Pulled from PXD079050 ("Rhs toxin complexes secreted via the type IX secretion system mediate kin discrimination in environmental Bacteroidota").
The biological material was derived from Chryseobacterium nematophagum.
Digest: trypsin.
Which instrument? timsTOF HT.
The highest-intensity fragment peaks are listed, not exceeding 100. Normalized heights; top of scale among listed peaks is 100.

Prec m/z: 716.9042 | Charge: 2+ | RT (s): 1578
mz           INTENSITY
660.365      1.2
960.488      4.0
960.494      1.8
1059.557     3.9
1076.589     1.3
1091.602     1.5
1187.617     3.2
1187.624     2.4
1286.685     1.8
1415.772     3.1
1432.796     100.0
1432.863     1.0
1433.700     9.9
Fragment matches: 660.365 -> y11++, 960.488 -> b8, 1059.557 -> b9, 1091.602 -> y9, 1187.617 -> b10, 1286.685 -> b11, 1432.796 -> precursor
Putative peptide: ILDRYQGNVQVK, fairly high, 90%
Elemental formula: C63H105N19O19; Theoretical neutral mass: 1431.7834 Da; Precursor mass error: +7.3 ppm; Observed mass: 1431.794 Da